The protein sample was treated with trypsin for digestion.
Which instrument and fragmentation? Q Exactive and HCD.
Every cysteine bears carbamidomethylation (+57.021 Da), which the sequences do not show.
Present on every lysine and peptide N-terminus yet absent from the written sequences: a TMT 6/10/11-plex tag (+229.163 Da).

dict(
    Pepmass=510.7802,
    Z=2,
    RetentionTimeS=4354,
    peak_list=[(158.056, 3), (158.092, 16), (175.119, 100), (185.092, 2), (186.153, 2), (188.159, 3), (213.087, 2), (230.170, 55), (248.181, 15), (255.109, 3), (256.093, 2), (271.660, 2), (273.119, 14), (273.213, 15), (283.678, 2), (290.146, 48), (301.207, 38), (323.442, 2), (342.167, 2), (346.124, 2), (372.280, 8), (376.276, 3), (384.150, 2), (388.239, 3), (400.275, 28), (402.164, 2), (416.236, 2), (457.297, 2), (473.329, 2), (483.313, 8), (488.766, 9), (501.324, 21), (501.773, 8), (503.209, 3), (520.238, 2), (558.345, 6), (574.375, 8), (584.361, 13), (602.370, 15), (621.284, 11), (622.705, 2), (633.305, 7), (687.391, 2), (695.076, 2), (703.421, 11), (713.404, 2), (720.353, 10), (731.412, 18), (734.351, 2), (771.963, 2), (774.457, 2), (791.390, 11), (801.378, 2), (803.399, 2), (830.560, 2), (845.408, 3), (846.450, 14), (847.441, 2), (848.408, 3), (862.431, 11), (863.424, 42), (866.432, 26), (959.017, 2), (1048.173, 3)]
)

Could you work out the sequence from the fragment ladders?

A precursor at m/z 510.7802 with charge 2+ means a neutral mass of 1019.546 Da.

Reading from the C-terminal end, the y series starts at water plus a proton (19.018):
y1 175.119: +156.101 = R
y2 290.146: +115.027 = D
y4 520.238: +230.092 = a gap that could be E + T, or M + V
y5 621.284: +101.046 = T
y6 720.353: +99.069 = V
Mass difference, last y ion to MH+: 300.20 = A with the terminal +229.16

The b ladder begins at 1.007 (a proton) and is read from the N-terminus:
b1 301.207: +300.200 = A with the terminal +229.16
b2 400.275: +99.068 = V
b3 501.324: +101.049 = T
b4 602.370: +101.046 = T
b5 731.412: +129.042 = E
Mass difference, last b ion to MH+ minus H2O: 271.13 = a gap that could be D + R

Peptide match AVTTEDR; calc. mass 1019.545 Da.

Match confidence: confident, 99%
Matched peaks:
y(1)-NH3: 158.092
y(1): 175.119
tag ion: 230.170
y(2)-NH3: 273.119
a(1): 273.213
y(2): 290.146
b(1): 301.207
TED internal: 346.124
a(2): 372.280
b(2): 400.275
y(3)-NH3: 402.164
a(3): 473.329
b(3)-H2O: 483.313
b(3): 501.324
p-H2O^2: 501.773
y(4)-NH3: 503.209
y(4): 520.238
a(4): 574.375
b(4)-H2O: 584.361
b(4): 602.370
y(5): 621.284
a(5): 703.421
b(5)-H2O: 713.404
y(6): 720.353
b(5): 731.412